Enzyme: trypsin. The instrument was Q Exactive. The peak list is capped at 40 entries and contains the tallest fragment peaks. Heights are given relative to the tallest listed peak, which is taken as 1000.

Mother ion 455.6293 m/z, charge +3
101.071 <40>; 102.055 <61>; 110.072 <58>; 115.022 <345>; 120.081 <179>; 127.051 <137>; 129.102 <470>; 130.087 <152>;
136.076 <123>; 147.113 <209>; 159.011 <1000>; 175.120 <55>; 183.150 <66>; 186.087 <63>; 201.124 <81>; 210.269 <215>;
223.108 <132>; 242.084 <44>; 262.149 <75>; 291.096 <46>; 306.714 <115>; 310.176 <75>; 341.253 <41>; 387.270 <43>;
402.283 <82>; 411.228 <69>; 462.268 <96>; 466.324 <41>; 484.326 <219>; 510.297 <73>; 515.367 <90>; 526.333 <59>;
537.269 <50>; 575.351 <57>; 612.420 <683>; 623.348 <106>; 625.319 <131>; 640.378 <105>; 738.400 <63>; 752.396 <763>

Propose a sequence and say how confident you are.
KIVNANLPIVRK
ID confidence: 0.99

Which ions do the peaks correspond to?
y1-H2O+: 129.102
y1-NH3+: 130.087
y1+: 147.113
y5++: 306.714
b3+: 341.253
y3+: 402.283
y4+: 515.367
b5+: 526.333
y5+: 612.420
b6-NH3+: 623.348
b6+: 640.378

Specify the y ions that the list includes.
y1, y3, y4 and y5.